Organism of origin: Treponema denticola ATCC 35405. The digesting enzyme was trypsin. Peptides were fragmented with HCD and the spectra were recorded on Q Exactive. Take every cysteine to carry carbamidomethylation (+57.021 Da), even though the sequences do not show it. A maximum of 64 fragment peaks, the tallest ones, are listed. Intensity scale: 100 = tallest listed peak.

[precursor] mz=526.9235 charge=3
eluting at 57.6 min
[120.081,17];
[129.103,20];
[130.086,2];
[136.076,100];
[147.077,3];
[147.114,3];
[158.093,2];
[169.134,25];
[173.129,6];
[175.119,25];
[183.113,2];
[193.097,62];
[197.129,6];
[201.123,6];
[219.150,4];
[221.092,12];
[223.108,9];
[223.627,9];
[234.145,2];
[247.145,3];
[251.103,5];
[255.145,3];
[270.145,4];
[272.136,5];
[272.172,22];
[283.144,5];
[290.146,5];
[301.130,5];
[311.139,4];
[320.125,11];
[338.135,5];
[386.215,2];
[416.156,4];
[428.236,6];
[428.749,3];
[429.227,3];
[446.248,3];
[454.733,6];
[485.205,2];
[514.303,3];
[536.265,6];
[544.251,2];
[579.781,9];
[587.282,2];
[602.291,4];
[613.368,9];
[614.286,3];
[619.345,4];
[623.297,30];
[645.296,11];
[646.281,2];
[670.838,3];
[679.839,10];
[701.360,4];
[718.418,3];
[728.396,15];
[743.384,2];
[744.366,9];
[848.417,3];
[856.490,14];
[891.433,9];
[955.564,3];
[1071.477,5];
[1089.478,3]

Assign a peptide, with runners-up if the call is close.
GYISSYFVTDRDR
Match confidence: 0.99

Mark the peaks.
- 136.076: immonium Y
- 193.097: a2
- 623.297: y10++
- 175.119: y1
- 120.081: immonium F
- 221.092: b2
- 320.125: int(SSY-H2O)
- 645.296: y5-NH3
- 679.839: y11++
- 223.627: y3++
- 223.108: int(SY-CO)
- 891.433: y7-NH3
- 744.366: y6-NH3
- 579.781: y9++
- 536.265: y8++
- 454.733: y7++
- 173.129: int(IS-CO)
- 428.236: y3-H2O
- 201.123: int(IS)
- 251.103: int(SY)
- 290.146: y2
- 338.135: int(SSY)
- 283.144: int(YF-CO)
- 272.136: y2-H2O
- 219.150: int(FV-CO)
- 311.139: int(YF)
- 614.286: y10-H2O++
- 446.248: y3
- 670.838: y11-H2O++
- 247.145: int(FV)
- 485.205: int(SSYF)
- 158.093: y1-NH3
- 183.113: int(IS-H2O)
- 743.384: y6-H2O
- 544.251: y4-NH3